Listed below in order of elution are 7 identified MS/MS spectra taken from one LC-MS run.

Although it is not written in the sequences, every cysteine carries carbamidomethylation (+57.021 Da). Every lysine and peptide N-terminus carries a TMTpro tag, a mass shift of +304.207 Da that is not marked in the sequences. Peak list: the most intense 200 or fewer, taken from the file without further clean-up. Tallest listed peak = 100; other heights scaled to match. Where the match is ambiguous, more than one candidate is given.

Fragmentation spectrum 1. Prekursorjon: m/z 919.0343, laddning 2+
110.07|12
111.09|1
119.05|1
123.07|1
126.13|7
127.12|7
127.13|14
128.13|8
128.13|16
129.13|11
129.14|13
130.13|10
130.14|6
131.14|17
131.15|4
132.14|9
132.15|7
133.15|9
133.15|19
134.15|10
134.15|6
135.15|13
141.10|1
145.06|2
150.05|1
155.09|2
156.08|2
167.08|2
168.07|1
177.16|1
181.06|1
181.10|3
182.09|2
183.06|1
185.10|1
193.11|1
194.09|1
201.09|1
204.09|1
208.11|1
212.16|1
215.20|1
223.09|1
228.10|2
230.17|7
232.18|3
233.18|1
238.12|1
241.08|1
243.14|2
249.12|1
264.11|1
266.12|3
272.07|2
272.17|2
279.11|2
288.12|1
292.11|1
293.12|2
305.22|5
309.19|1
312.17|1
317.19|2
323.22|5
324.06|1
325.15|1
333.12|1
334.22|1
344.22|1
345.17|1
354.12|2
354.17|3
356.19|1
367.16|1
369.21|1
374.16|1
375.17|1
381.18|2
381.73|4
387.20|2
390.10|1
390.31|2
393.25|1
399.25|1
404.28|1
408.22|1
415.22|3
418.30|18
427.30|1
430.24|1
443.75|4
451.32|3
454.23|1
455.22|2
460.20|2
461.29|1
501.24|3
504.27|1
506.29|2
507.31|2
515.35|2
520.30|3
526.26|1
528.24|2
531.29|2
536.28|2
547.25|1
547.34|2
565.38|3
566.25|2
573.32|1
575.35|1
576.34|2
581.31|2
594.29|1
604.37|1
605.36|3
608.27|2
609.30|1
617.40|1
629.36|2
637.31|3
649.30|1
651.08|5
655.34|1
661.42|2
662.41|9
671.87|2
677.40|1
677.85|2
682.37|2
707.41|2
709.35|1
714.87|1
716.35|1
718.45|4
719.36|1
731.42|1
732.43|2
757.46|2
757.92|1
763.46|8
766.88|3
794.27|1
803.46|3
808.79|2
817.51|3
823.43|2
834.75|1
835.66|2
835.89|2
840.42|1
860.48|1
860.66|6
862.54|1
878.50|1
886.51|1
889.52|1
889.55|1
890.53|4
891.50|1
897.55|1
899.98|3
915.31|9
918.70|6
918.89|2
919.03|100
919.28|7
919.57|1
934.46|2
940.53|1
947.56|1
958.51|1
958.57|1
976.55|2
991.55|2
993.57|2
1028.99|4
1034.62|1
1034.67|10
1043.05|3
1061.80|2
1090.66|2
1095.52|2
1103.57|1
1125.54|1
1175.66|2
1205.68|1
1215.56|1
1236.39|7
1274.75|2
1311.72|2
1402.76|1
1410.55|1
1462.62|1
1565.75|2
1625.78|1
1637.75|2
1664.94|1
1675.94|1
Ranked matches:
- LEGQATAVTPNK, probability 0.99
Matched intensity: 37%
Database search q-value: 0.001
Assigned peaks:
y1	451.32
y3	662.41
y4	763.46
y5	862.54
y7	1034.62
b1	418.30
b2	547.34
b3	604.37
b4	732.43
b5	803.46
b9	1175.66
y11-NH3	1402.76
b7-NH3	958.51
a1	390.31
cleaved tag	305.22
tag reporter	126.13
tag reporter	127.12
tag reporter	127.13
tag reporter	128.13
tag reporter	128.13
tag reporter	129.13
tag reporter	129.14
tag reporter	130.13
tag reporter	130.14
tag reporter	131.14
tag reporter	131.15
tag reporter	132.14
tag reporter	132.15
tag reporter	133.15
tag reporter	133.15
tag reporter	134.15
tag reporter	134.15
tag reporter	135.15

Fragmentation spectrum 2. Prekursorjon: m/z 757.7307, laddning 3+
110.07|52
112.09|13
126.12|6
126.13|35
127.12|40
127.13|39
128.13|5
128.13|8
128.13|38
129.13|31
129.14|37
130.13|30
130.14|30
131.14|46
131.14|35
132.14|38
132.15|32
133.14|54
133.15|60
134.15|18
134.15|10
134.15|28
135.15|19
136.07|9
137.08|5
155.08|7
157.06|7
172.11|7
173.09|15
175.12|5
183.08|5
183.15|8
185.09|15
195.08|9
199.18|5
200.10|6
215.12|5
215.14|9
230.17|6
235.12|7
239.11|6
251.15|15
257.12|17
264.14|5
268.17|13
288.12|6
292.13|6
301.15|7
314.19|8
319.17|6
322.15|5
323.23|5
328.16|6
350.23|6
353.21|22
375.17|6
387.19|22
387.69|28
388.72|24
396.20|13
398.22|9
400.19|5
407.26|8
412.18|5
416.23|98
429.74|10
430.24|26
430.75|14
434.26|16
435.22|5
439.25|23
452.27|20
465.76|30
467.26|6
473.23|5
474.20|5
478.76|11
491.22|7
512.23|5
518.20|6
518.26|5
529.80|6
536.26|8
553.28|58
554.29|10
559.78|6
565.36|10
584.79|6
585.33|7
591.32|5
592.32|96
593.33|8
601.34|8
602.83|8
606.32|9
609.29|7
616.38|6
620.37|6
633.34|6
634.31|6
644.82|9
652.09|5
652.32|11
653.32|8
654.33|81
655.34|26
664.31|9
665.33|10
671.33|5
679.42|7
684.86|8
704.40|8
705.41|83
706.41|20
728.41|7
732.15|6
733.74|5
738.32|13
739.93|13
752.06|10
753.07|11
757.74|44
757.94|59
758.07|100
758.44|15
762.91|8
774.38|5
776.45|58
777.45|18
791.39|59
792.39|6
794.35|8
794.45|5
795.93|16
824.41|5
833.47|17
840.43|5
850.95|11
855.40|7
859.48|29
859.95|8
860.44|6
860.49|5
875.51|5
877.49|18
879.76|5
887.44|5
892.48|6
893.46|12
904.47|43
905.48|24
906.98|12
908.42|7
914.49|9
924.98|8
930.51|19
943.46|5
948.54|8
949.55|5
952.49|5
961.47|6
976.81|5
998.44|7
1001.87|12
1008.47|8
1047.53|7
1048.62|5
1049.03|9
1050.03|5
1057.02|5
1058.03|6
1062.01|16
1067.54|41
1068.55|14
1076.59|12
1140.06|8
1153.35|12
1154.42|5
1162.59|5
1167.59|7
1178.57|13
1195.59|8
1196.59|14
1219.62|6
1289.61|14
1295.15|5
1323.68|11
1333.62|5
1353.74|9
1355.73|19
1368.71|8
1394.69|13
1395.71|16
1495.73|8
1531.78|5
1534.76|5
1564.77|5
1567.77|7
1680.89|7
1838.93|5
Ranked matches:
- ESALATAQQYLHTHPSGR, probability 0.99
Matched intensity: 59%
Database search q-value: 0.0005
Assigned peaks:
y1	175.12
y3	319.17
y4	416.23
y5	553.28
y6	654.33
y7	791.39
y7(2+)	396.20
y8	904.47
y9	1067.54
y10	1195.59
y12	1394.69
y13	1495.73
y15(2+)	840.43
b1	434.26
b3	592.32
b4	705.41
b5	776.45
b6	877.49
b7	948.54
b8	1076.59
b13(2+)	859.95
b17(2+)	1049.03
y2-NH3	215.12
y4-H2O	398.22
y4-NH3(2+)	200.10
y5-NH3	536.26
y7-H2O(2+)	387.19
y8-NH3	887.44
y10-NH3	1178.57
b6-H2O	859.48
b7-H2O	930.51
b13-H2O(2+)	850.95
b14-NH3	1838.93
precursor-NH3(3+)	752.06
internal AT-H2O	155.08
internal AT	173.09
internal PS	185.09
internal HP	235.12
internal HT	239.11
internal LH	251.15
internal QQ	257.12
internal QY	292.13
internal TAQ	301.15
internal AQQ	328.16
internal AQQY	491.22
imm(H)	110.07
imm(R-NH3)	112.09
imm(Y)	136.07
tag reporter	126.12
tag reporter	126.13
tag reporter	127.12
tag reporter	127.13
tag reporter	128.13
tag reporter	128.13
tag reporter	128.13
tag reporter	129.13
tag reporter	129.14
tag reporter	130.13
tag reporter	130.14
tag reporter	131.14
tag reporter	131.14
tag reporter	132.14
tag reporter	132.15
tag reporter	133.14
tag reporter	133.15
tag reporter	134.15
tag reporter	134.15
tag reporter	134.15
tag reporter	135.15
y5 13C	554.29
b3 13C	593.33
b4 13C	706.41
b5 13C	777.45
y7 13C	792.39
b13(2+) 13C	860.44
b6-H2O 13C	860.49
y8 13C	905.48

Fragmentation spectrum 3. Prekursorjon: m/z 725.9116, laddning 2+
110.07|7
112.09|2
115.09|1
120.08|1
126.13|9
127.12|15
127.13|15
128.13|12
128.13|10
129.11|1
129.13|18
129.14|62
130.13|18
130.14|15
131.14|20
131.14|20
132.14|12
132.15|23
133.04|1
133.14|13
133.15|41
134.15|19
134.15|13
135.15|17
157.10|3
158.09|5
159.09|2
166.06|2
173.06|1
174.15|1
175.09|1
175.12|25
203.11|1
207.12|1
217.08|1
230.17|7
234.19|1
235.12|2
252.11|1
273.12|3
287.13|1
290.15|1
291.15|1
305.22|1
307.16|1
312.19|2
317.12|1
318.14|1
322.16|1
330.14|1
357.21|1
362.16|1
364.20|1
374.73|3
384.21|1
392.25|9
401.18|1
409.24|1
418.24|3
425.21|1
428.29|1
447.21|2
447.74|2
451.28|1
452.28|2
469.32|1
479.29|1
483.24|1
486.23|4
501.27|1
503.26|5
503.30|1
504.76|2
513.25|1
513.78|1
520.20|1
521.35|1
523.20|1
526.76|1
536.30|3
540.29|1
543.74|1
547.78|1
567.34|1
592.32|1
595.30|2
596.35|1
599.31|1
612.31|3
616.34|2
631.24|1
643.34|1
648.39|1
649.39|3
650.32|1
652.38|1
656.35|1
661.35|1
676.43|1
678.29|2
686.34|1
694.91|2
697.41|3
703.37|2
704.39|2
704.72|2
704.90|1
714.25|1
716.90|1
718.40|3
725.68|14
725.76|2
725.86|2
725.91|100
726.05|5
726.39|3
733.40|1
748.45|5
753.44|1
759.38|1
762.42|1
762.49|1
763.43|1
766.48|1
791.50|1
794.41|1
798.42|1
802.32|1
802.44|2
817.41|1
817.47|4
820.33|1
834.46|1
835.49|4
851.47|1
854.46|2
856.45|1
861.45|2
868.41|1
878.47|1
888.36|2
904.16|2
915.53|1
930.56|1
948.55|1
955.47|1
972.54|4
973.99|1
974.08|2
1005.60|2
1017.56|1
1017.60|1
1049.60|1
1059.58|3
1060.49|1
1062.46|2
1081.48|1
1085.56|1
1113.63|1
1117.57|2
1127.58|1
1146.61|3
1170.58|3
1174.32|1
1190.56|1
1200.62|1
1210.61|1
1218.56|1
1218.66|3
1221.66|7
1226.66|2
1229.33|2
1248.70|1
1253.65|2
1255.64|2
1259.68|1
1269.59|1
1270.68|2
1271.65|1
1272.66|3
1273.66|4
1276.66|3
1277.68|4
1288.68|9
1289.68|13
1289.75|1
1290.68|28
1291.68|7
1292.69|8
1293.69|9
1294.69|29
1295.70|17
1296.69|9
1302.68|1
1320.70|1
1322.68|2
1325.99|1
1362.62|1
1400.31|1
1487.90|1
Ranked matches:
- SSGIVSLGVGDR, probability 0.99
Matched intensity: 60%
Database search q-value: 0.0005
Assigned peaks:
y1	175.12
y2	290.15
y5	503.26
y6	616.34
y7	703.37
y8	802.44
y9	915.53
y10	972.54
y11	1059.58
b1	392.25
b2	479.29
b3	536.30
b4	649.39
b5	748.45
b6	835.49
b8	1005.60
y1-NH3	158.09
y2-NH3	273.12
y3-NH3	330.14
y5-NH3	486.23
y6-NH3	599.31
y7-NH3	686.34
b6-H2O	817.47
b7-H2O	930.56
a2	451.28
precursor-H2O(2+)	716.90
precursor(2+)	725.91
internal SGIV	357.21
imm(R-NH3)	112.09
imm(R)	129.11
cleaved tag	305.22
tag reporter	126.13
tag reporter	127.12
tag reporter	127.13
tag reporter	128.13
tag reporter	128.13
tag reporter	129.13
tag reporter	129.14
tag reporter	130.13
tag reporter	130.14
tag reporter	131.14
tag reporter	131.14
tag reporter	132.14
tag reporter	132.15
tag reporter	133.14
tag reporter	133.15
tag reporter	134.15
tag reporter	134.15
tag reporter	135.15

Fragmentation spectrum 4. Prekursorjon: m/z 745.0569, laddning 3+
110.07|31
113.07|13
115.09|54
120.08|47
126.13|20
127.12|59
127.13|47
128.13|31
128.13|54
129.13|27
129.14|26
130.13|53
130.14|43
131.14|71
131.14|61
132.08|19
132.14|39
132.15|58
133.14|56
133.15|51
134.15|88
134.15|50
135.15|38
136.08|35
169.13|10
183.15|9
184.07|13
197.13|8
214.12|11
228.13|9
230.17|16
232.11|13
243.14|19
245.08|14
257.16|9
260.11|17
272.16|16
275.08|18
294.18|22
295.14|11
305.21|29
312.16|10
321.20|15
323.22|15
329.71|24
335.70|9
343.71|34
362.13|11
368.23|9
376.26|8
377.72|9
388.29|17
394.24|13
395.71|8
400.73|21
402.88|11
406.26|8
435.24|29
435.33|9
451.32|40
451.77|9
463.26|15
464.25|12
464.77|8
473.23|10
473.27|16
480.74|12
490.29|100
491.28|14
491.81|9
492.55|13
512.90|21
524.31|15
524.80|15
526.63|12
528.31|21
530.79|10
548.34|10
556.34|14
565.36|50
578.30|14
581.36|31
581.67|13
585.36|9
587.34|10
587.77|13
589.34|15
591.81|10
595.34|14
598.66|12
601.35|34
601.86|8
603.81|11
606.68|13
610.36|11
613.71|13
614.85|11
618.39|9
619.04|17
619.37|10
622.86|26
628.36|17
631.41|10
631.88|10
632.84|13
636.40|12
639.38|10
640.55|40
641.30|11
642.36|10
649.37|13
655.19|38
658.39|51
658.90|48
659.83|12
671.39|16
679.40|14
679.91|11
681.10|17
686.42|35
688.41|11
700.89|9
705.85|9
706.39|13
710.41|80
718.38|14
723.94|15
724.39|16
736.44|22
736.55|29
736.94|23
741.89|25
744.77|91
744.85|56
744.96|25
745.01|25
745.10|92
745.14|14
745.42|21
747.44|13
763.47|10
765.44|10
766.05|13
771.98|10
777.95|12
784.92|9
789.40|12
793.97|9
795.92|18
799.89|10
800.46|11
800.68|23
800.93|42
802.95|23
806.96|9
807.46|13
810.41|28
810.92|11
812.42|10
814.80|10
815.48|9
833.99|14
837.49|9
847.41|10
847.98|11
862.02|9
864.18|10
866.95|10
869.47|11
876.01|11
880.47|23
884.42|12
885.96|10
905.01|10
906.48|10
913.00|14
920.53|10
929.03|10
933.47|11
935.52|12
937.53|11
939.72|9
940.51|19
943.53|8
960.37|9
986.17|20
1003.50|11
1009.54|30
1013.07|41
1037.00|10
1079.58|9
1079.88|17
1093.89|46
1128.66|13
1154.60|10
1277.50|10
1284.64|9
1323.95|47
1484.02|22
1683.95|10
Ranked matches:
- ANPVNCVFFDEANK, probability 0.99
Matched intensity: 31%
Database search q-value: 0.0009
Assigned peaks:
y1	451.32
y2	565.36
y3	636.40
y4	765.44
y5	880.47
b1	376.26
b2	490.29
b3	587.34
b4	686.42
b5	800.46
y2-NH3	548.34
y3-H2O	618.39
y4-H2O	747.44
b2-NH3	473.27
imm(F)	120.08
cleaved tag	305.21
tag reporter	126.13
tag reporter	127.12
tag reporter	127.13
tag reporter	128.13
tag reporter	128.13
tag reporter	129.13
tag reporter	129.14
tag reporter	130.13
tag reporter	130.14
tag reporter	131.14
tag reporter	131.14
tag reporter	132.14
tag reporter	132.15
tag reporter	133.14
tag reporter	133.15
tag reporter	134.15
tag reporter	134.15
tag reporter	135.15

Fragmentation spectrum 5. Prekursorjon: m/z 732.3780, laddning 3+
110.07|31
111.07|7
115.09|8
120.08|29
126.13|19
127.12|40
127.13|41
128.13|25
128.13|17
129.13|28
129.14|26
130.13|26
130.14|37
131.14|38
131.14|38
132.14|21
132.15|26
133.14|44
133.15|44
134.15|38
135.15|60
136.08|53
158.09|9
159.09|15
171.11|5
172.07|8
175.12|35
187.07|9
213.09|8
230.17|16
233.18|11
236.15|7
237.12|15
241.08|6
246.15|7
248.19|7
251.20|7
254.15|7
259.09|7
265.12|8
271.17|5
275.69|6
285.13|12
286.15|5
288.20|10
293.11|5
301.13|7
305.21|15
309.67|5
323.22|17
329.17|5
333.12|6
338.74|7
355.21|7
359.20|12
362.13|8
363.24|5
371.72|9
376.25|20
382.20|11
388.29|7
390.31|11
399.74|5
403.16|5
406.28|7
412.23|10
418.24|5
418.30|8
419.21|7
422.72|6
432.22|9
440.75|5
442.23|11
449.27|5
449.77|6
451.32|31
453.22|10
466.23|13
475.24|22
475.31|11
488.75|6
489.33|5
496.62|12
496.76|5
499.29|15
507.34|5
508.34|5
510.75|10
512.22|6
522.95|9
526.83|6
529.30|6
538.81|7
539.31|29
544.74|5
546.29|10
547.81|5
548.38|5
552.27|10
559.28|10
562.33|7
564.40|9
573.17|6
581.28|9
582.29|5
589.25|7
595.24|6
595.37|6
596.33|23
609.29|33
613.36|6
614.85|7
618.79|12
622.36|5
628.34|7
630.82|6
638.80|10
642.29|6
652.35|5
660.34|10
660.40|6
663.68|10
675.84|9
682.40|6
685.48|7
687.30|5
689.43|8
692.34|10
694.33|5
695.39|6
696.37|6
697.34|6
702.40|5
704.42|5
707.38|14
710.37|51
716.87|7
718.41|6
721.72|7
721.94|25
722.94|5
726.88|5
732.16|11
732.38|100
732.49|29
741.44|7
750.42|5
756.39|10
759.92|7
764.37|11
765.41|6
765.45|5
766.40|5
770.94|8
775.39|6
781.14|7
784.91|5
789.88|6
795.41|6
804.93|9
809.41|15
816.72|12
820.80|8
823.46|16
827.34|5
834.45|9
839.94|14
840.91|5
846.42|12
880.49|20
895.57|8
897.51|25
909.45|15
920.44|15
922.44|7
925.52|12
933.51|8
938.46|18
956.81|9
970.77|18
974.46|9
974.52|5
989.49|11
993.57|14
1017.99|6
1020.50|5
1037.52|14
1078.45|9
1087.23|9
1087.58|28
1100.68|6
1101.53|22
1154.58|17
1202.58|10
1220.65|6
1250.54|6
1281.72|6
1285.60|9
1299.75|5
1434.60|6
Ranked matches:
- AYGNLGLTYESLGTFER, probability 0.99
Matched intensity: 44%
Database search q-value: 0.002
Assigned peaks:
y1	175.12
y4	552.27
y5	609.29
y7	809.41
y8	938.46
y9	1101.53
y10	1202.58
b1	376.25
b2	539.31
b3	596.33
b4	710.37
b5	823.46
b6	880.49
b7	993.57
y1-NH3	158.09
y2-H2O	286.15
y8-H2O	920.44
precursor(3+)	732.38
imm(F)	120.08
imm(Y)	136.08
cleaved tag	305.21
tag reporter	126.13
tag reporter	127.12
tag reporter	127.13
tag reporter	128.13
tag reporter	128.13
tag reporter	129.13
tag reporter	129.14
tag reporter	130.13
tag reporter	130.14
tag reporter	131.14
tag reporter	131.14
tag reporter	132.14
tag reporter	132.15
tag reporter	133.14
tag reporter	133.15
tag reporter	134.15
tag reporter	135.15

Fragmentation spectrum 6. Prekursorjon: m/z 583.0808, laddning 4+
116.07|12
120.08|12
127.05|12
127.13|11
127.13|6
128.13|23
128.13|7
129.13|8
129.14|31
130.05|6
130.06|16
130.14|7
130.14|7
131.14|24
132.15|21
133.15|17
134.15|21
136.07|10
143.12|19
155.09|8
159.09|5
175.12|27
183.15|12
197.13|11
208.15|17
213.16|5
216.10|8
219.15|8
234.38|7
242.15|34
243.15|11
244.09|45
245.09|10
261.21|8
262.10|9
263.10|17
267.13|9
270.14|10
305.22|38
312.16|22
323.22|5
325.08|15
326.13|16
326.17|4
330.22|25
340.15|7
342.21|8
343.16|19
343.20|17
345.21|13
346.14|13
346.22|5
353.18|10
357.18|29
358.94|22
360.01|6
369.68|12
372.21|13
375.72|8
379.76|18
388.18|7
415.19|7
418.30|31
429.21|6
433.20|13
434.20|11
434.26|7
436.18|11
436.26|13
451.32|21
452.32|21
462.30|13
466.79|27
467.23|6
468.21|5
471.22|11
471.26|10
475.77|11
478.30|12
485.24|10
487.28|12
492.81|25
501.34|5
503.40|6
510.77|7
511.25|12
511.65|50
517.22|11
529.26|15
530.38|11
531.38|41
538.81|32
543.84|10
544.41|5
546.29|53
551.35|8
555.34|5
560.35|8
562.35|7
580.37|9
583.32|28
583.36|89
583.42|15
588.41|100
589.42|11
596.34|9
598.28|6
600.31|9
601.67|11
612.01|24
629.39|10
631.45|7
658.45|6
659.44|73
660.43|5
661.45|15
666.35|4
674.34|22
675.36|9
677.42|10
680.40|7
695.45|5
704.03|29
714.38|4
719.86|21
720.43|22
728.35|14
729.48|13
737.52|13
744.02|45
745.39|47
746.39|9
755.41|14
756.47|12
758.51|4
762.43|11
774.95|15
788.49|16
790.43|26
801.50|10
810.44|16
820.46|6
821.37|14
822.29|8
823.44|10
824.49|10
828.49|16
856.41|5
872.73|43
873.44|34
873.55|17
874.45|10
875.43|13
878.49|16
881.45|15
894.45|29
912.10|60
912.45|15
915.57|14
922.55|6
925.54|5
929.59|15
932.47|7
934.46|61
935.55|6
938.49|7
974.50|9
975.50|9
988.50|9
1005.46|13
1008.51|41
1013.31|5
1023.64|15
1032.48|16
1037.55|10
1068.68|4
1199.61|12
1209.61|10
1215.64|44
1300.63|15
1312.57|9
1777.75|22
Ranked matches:
- IIGAVDQIQLTQAQLEER, probability 0.99
Matched intensity: 31%
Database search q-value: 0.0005
Assigned peaks:
y1	175.12
y3	433.20
y4	546.29
y5	674.34
y6	745.39
y7	873.44
y8	974.50
y10	1215.64
b1	418.30
b2	531.38
b3	588.41
b4	659.44
b5	758.51
b6	873.55
y3-H2O	415.19
y4-NH3	529.26
y6-NH3	728.35
y7-NH3	856.41
internal IGA	242.15
internal VDQ	343.16
internal DQI	357.18
internal TQAQ	429.21
internal QLTQ	471.26
cleaved tag	305.22
tag reporter	127.13
tag reporter	127.13
tag reporter	128.13
tag reporter	128.13
tag reporter	129.13
tag reporter	129.14
tag reporter	130.14
tag reporter	130.14
tag reporter	131.14
tag reporter	132.15
tag reporter	133.15
tag reporter	134.15
internal IGA 13C	243.15
y6 13C	746.39
y7 13C	874.45
y8 13C	975.50

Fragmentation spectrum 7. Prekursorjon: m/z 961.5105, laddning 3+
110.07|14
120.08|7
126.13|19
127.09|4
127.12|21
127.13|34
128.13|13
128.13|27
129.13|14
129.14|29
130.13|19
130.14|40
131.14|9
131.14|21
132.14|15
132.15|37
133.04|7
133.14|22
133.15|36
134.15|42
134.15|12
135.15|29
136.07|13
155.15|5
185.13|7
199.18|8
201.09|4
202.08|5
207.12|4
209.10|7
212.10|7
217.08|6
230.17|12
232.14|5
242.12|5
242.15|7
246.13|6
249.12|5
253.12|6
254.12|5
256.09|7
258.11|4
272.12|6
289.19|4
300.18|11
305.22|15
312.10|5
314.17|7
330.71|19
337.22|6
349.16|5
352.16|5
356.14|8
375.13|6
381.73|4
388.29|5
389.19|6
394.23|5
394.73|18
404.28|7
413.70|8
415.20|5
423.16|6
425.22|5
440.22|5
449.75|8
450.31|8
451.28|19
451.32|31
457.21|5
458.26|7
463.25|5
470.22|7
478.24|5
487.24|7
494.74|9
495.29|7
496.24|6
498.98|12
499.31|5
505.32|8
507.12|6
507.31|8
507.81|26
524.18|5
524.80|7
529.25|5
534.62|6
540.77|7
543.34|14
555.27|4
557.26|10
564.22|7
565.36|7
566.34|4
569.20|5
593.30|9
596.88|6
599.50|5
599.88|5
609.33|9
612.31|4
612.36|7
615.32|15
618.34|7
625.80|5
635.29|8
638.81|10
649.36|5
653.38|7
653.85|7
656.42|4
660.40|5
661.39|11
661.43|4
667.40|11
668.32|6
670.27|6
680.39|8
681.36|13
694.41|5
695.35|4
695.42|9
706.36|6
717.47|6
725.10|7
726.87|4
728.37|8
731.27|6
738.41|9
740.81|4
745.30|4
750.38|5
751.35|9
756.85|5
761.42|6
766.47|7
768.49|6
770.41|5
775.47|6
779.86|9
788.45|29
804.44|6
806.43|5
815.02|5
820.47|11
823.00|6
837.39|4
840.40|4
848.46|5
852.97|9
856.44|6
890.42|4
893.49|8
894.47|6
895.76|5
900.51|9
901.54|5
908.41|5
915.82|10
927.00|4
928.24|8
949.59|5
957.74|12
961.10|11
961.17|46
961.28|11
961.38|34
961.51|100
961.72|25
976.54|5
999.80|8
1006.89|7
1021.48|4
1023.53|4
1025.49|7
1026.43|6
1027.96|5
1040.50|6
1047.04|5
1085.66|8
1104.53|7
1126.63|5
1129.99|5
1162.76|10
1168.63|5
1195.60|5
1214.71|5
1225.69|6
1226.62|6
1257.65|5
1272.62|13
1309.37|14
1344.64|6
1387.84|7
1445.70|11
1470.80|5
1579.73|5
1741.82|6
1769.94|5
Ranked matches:
- QQVQLLAEMCILIDENDNK, probability 0.90
Matched intensity: 34%
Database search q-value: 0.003
Assigned peaks:
y1	451.32
y2	565.36
y3	680.39
b3	660.40
b4	788.45
b5	901.54
b7	1085.66
b8	1214.71
y6-NH3	1021.48
y12-H2O(2+)	890.42
precursor(3+)	961.51
imm(C(cam))	133.04
tag reporter	126.13
tag reporter	127.12
tag reporter	127.13
tag reporter	128.13
tag reporter	128.13
tag reporter	129.13
tag reporter	129.14
tag reporter	130.13
tag reporter	130.14
tag reporter	131.14
tag reporter	131.14
tag reporter	132.14
tag reporter	132.15
tag reporter	133.14
tag reporter	133.15
tag reporter	134.15
tag reporter	134.15
tag reporter	135.15

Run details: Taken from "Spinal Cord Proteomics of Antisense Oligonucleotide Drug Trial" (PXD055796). Taxonomy: Homo sapiens. Sample conditions: run type: fraction series; material: spinal cord tissue; extract: high-pH reversed-phase peptide fraction; fraction: 86. Protein digestion was performed with trypsin. Instrument: Orbitrap Astral, HCD.